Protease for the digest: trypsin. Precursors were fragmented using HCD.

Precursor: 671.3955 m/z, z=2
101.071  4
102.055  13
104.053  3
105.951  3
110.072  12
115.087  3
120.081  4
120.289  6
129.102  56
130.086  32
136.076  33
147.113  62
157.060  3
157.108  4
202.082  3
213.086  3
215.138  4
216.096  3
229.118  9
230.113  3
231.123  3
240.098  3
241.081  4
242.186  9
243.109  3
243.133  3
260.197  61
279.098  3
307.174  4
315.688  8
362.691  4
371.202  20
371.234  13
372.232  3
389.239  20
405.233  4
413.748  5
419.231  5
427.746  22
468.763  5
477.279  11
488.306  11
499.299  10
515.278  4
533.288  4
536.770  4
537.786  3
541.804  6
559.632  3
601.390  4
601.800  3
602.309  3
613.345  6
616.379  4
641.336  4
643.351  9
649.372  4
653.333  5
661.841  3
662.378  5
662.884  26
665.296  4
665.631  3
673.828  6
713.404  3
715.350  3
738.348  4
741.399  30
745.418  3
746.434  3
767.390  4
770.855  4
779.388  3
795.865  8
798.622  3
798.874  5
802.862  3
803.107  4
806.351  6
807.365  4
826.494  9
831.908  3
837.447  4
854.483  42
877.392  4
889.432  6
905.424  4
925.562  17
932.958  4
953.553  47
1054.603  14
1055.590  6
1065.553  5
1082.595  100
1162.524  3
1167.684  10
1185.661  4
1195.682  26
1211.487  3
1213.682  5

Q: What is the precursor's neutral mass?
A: In daltons, 1340.776, from (m/z − 1.00728) × 2.

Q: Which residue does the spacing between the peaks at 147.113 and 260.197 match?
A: Gap 113.084: leucine or isoleucine (L/I), residue mass 113.084.

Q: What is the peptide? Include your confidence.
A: RTLQNQLVELK
Est. probability: 99%

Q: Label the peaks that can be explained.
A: {"Imm-Q": 101.071, "Imm-E": 102.055, "y1-H2O": 129.102, "y1-NH3": 130.086, "y1": 147.113, "internal TL": 215.138, "internal VE": 229.118, "y2-H2O": 242.186, "internal QN": 243.109, "internal EL": 243.133, "y2": 260.197, "b5++": 307.174, "b6-NH3++": 362.691, "b6++": 371.202, "y3": 389.239, "b7-NH3++": 419.231, "b7++": 427.746, "b8-NH3++": 468.763, "b8++": 477.279, "y4": 488.306, "b4": 499.299, "b9-NH3++": 533.288, "b9++": 541.804, "y5": 601.390, "b5": 613.345, "prec-NH3++": 662.884, "a6": 713.404, "b6": 741.399, "a7": 826.494, "b7": 854.483, "a8": 925.562, "b8": 953.553, "a9": 1054.603, "b9": 1082.595, "a10": 1167.684, "b10": 1195.682}